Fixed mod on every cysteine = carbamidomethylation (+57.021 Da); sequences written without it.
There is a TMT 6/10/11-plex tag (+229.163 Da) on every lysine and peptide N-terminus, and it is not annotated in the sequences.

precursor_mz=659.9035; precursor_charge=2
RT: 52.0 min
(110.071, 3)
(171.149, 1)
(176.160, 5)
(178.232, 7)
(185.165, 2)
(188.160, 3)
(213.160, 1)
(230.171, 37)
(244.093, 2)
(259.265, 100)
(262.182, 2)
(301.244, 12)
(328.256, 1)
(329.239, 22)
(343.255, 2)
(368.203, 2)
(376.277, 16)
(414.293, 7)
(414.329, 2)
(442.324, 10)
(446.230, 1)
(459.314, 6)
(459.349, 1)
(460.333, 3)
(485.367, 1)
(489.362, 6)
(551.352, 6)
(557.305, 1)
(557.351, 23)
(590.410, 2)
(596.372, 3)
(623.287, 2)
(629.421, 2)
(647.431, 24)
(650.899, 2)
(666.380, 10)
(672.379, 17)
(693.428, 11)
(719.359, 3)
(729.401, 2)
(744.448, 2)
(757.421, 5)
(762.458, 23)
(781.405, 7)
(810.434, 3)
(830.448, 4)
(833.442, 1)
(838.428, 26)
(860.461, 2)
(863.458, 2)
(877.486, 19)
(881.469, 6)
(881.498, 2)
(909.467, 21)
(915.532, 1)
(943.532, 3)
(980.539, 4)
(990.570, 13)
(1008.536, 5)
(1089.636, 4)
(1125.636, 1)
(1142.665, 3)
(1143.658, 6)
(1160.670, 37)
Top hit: VLN(+0.98)N(+0.98)GTLK (0.99)
Mass error: +1.1 ppm; Bond coverage: 7 of 7; Neutral mass: 1317.792 Da; Stretches of unproven order: none
Assignments:
* 376.277 = y1
* 489.362 = y2
* 590.410 = y3
* 647.431 = y4
* 762.458 = y5
* 877.486 = y6
* 990.570 = y7
* 329.239 = b1
* 442.324 = b2
* 557.351 = b3
* 672.379 = b4
* 729.401 = b5
* 830.448 = b6
* 943.532 = b7
* 629.421 = y4-H2O
* 744.448 = y5-H2O
* 860.461 = y6-NH3
* 301.244 = a1
* 414.329 = a2
* 915.532 = a7
* 650.899 = precursor-H2O++
* 230.171 = whole tag

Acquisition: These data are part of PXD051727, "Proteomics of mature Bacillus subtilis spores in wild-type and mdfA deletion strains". The sample was taken from Bacillus subtilis PY79. Sample conditions: strain: PY79; material: mature spores; extract: high pH reversed-phase peptide fraction; fraction: 3. The proteins had been digested by trypsin. Spectrometer: Orbitrap Fusion.